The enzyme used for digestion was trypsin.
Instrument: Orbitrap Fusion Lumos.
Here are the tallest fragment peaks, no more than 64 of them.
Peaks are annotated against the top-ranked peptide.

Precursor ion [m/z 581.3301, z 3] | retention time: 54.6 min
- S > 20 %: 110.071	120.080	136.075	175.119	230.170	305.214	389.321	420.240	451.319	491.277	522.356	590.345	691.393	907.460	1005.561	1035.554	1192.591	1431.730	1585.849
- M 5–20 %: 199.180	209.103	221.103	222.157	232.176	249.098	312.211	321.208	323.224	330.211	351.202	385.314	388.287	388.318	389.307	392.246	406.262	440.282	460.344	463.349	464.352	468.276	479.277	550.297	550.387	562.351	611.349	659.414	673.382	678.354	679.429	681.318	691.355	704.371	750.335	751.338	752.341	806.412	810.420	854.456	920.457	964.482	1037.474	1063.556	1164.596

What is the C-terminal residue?
K (lysine).

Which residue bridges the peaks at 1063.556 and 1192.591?
The spacing comes out at 129.035. That corresponds to glutamate (E), residue mass 129.043.

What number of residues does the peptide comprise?
10 residues in total.

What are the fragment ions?
y1 +K(tmtpro) 451.319, y2 +V 550.387, y3 +E 679.429, b5 907.460, b6 +G 964.482, b7 +V 1063.556, b8 +E 1192.591, b3-NH3 704.371, a7 1035.554, a8 1164.596, whole tag 305.214

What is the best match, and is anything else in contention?
(tmtpro)-RMEADGVEVK(tmtpro)
How sure: 98%

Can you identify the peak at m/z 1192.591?
That's b8 at m/z 1192.591, in other words the first 8 residues (RMEADGVE), charge 1+.

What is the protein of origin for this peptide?
Protein Red (Ik, Q9Z1M8), residues 544 to 553.

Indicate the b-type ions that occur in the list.
b5, b6, b7 and b8.